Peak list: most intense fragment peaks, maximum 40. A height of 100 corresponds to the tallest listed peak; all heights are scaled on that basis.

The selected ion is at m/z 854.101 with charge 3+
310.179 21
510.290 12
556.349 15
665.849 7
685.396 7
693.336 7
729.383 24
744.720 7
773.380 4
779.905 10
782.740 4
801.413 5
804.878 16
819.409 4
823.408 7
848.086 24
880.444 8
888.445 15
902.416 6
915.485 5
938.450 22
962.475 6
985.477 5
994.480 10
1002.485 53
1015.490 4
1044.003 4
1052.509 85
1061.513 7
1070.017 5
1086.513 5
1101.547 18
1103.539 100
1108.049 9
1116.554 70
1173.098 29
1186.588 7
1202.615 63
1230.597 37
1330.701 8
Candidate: SQIKVETEGEEKVTNSYQSIYK - 99%
Mods: none | Molecular formula: C111H178N28O41 | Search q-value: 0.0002 | Precursor neutral mass: 2559.281 Da
What each peak is: 310.179 [y2], 510.290 [y4], 801.413 [y6], 888.445 [y7], 1002.485 [y8], 1103.539 [y9], 1202.615 [y10], 1330.701 [y11], 665.849 [y11(2+)], 823.408 [y14(2+)], 938.450 [y16(2+)], 1052.509 [y18(2+)], 1116.554 [y19(2+)], 1173.098 [y20(2+)], 556.349 [b5], 685.396 [b6], 915.485 [b8], 1101.547 [b10], 1230.597 [b11], 729.383 [b13(2+)], 779.905 [b14(2+)], 880.444 [b16(2+)], 985.477 [y8-NH3], 1086.513 [y9-NH3], 1044.003 [y18-NH3(2+)], 1108.049 [y19-NH3(2+)], 848.086 [prec-H2O(3+)]

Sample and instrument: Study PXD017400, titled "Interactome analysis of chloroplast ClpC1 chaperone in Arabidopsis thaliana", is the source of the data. The biological material was derived from Arabidopsis thaliana. Strep-Tactin XT affinity purification, SDS-PAGE, 6 gel slices per lane, in-gel trypsin digestion, nanoLC C18 100 min gradient, Q Exactive data-dependent MS/MS. Digest: trypsin. Acquired on Q Exactive.